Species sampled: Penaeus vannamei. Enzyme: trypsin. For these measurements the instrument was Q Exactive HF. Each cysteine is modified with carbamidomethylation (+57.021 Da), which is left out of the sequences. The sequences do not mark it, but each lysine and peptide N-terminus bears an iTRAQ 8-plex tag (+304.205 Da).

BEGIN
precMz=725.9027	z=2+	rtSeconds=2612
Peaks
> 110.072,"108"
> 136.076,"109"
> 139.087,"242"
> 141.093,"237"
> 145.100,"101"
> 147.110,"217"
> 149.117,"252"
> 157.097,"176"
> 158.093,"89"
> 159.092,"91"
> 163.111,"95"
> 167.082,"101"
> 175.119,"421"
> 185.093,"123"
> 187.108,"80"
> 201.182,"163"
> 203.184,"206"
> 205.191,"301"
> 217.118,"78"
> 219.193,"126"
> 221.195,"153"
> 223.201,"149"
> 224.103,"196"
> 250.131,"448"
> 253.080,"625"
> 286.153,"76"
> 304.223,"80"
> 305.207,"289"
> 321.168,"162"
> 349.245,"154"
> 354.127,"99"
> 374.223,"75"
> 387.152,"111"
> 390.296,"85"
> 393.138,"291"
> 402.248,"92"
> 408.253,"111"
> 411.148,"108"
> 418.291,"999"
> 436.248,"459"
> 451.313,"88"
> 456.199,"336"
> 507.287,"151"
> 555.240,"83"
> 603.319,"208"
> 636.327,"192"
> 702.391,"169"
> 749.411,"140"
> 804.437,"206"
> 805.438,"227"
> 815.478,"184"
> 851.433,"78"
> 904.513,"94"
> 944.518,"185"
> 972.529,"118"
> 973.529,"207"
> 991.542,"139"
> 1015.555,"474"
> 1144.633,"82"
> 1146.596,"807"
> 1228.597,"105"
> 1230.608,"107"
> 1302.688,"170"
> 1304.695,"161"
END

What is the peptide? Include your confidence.
MAELVGTAAGAR (secure, 99%)

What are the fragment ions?
mz,ion
175.119,y1
603.319,y7
702.391,y8
815.478,y9
944.518,y10
1015.555,y11
436.248,b1
507.287,b2
636.327,b3
749.411,b4
158.093,y1-NH3
286.153,y3-NH3
408.253,a1

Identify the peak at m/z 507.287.
The m/z 507.287 peak is b2, meaning the first 2 residues (MA), charge 1+.

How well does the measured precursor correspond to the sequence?
A theoretical m/z of 725.9031 puts the error at -0.6 ppm.